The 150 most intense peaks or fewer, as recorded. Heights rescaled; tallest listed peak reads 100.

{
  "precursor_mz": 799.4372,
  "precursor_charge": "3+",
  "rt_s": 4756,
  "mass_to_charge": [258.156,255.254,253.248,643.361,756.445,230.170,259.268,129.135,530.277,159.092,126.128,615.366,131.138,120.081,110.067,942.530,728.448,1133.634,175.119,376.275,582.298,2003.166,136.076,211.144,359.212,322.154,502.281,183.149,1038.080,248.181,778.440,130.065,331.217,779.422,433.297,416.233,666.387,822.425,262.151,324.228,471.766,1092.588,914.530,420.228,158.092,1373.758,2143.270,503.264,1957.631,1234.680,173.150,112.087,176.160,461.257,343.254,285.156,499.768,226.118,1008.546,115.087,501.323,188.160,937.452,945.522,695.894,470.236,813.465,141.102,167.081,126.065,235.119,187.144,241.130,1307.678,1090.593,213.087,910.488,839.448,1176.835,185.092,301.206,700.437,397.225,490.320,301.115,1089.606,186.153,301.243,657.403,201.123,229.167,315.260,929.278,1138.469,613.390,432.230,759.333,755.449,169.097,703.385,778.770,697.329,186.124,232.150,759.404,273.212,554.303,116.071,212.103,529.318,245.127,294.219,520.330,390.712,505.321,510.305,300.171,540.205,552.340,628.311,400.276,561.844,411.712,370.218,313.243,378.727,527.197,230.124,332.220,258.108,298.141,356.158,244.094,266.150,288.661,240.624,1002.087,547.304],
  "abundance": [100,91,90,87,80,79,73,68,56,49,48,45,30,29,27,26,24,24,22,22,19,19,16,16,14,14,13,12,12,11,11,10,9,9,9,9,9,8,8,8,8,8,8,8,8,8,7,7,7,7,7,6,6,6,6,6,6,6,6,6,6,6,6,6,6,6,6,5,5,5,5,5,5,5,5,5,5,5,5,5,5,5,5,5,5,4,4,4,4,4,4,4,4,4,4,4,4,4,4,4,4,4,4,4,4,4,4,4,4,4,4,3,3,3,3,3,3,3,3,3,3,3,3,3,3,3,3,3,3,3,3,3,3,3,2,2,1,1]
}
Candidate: [TMT6plex]-EGNLIWPLLLDNVRPDM[Oxidation]R - 90%
Formula: C104[13C]4H175N28[15N]O30S | Error: +0.5 ppm | Matched intensity: 49% | Backbone bonds with an ion: 8 of 17 | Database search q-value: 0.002 | Taxon: Pisum sativum
Fragment ions:
112.087  immonium R-NH3
126.128  reporter
129.135  reporter
131.138  reporter
158.092  y1-NH3
159.092  immonium W
175.119  y1
230.170  tag ion
258.156  y2-CH4SO
285.156  internal GNL
322.154  y2
324.228  internal PLL
331.217  a1
332.220  a1 M+1
359.212  b1
370.218  internal NVR
397.225  internal IWP
416.233  b2
470.236  y4-CH4SO
502.281  a3
510.305  internal LIWP
530.277  b3
552.340  internal PLLLD
615.366  a4
643.361  b4
728.448  a5
756.445  b5
839.448  y7-CH4SO
914.530  a6
942.530  b6
1038.080  b16++

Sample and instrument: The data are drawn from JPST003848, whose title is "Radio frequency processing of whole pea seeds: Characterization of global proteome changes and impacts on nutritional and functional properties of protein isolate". Sampled organism(s): Lathyrus oleraceus subsp. oleraceus. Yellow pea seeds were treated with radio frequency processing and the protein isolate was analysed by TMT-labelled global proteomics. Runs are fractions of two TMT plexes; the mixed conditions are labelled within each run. The proteins had been digested by trypsin. Acquisition was done on Q Exactive.